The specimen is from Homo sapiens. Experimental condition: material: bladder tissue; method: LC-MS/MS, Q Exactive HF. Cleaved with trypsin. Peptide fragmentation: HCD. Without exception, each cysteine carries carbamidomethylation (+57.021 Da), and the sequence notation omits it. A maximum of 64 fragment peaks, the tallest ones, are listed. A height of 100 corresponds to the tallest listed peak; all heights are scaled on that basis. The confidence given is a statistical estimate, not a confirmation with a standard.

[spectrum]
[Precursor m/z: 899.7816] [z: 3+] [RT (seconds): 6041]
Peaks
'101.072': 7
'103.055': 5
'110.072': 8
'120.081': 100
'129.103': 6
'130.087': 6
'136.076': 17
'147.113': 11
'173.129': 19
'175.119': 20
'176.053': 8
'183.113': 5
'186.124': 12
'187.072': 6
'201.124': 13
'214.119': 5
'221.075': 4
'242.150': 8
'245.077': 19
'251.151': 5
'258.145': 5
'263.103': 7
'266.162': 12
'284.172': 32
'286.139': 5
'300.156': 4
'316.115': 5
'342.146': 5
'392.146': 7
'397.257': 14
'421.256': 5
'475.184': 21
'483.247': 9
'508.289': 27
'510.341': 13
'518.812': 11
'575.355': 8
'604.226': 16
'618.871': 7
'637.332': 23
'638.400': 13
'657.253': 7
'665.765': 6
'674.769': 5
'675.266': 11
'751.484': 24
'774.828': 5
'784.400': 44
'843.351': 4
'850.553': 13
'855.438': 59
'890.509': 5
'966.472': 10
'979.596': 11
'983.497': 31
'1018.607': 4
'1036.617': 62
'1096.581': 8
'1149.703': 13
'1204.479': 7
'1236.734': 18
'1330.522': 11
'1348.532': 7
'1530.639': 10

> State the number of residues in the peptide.
Residue count: 25.

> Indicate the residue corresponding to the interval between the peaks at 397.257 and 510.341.
Observed 113.084, residue mass 113.084, matched to leucine or isoleucine (L/I).

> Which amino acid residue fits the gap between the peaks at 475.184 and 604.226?
The step is 129.042; glutamate (E) has residue mass 129.043 and matches it.

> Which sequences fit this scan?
{"(-17.03)-QTFDEADKNGDGSLSIGEVLQLLHK": "99%"}

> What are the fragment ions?
120.081 (immonium F), 1036.617 (y9), 284.172 (y2), 751.484 (y6), 475.184 (b4), 173.129 (int SL-CO), 245.077 (int DE), 1236.734 (y11), 604.226 (b5), 397.257 (y3), 201.124 (int SL), 1149.703 (y10), 850.553 (y7), 510.341 (y4), 638.400 (y5), 266.162 (y2-H2O), 518.812 (y9 2+), 675.266 (b6), 147.113 (y1), 979.596 (y8), 1330.522 (b13-H2O), 1530.639 (b15-H2O), 110.072 (immonium H), 575.355 (y10 2+), 242.150 (int LQ), 1204.479 (b11), 657.253 (b6-H2O), 263.103 (int FD), 101.072 (immonium Q), 1348.532 (b13), 618.871 (y11 2+), 392.146 (int FDE), 130.087 (y1-NH3), 187.072 (int AD), 129.103 (y1-H2O), 665.765 (b13-H2O 2+), 258.145 (int GSL), 183.113 (int SL-H2O), 286.139 (int GEV), 316.115 (int DEA), 774.828 (b15 2+), 251.151 (int LH), 674.769 (b13 2+), 342.146 (b3-H2O), 1018.607 (y9-H2O), 300.156 (int IGE)